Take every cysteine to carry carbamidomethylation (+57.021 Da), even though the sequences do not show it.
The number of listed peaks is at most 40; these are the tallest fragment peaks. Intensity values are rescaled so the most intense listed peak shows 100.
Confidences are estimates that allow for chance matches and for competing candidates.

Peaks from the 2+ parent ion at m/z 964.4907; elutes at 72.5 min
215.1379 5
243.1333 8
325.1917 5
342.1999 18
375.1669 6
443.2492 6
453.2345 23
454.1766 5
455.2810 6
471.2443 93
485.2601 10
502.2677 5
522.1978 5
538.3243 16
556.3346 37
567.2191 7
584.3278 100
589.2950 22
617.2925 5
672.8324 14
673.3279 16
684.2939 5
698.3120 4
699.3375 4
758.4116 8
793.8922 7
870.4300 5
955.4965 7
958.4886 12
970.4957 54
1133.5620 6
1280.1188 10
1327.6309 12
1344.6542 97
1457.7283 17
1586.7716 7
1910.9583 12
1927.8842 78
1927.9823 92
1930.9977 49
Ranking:
* ELVEIPNYPDNENILR (90%)
Elemental formula: C85H134N22O29
Monoisotopic mass: 1926.9687 Da
Matched intensity: 72%
Protein: Kdo domain containing protein (SAMN05444388_105263, A0A1M5P7I4)
Protein positions: 122-137
Protein's organism: Flavobacterium johnsoniae
Neutral mass: 1926.967 Da
Order not shown by the fragments: E1-L2, P6-N7, P9-D10, N11-R16
Assigned peaks: 758.4116 -> y6 | 970.4957 -> y8 | 1133.5620 -> y9 | 1344.6542 -> y11 | 672.8324 -> y11 2+ | 1457.7283 -> y12 | 1586.7716 -> y13 | 793.8922 -> y13 2+ | 243.1333 -> b2 | 342.1999 -> b3 | 471.2443 -> b4 | 584.3278 -> b5 | 958.4886 -> b8 | 1327.6309 -> y11-NH3 | 453.2345 -> b4-H2O | 215.1379 -> a2 | 443.2492 -> a4 | 556.3346 -> a5 | 955.4965 -> parent-H2O 2+ | 1927.9823 -> parent | 375.1669 -> internal-PNY | 673.3279 -> y11 2+ isotope

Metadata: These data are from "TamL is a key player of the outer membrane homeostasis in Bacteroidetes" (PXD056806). Sample: Flavobacterium johnsoniae. Conditions of this sample: medium: CYE medium. Protein cleavage by trypsin. Tandem mass spectra were obtained on timsTOF Pro.